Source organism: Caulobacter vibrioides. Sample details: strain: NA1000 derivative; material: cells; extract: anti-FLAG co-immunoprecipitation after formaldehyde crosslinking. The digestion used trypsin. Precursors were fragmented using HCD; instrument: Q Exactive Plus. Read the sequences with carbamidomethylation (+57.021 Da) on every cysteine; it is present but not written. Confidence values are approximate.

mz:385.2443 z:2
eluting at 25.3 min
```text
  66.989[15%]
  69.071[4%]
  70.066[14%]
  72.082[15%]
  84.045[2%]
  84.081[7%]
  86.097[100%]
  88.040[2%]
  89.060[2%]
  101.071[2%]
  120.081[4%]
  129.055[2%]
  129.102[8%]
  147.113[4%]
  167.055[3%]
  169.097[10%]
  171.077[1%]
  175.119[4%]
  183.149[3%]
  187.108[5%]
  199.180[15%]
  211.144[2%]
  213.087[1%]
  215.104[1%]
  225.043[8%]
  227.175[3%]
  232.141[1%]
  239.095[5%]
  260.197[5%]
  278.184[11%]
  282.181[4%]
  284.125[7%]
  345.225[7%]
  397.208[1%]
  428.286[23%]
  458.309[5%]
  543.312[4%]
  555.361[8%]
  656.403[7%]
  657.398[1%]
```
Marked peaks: y1 = 147.113 | y2 = 260.197 | y4 = 428.286 | y5 = 543.312 | y6 = 656.403 | b2 = 227.175 | y1-H2O = 129.102 | a2 = 199.180 | PA internal = 169.097 | DP internal = 213.087 | PAI internal = 282.181 | DPA internal = 284.125 | LDPA internal = 397.208 | immonium P = 70.066 | immonium K-NH3 = 84.081 | immonium L/I = 86.097 | immonium D = 88.040
Sequences that fit: {"ILDPAIK": 0.98}
Precursor error: -0.6 ppm
Intensity explained: 66%
Bond coverage: 5 of 6
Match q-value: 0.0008
Neutral mass: 768.474 Da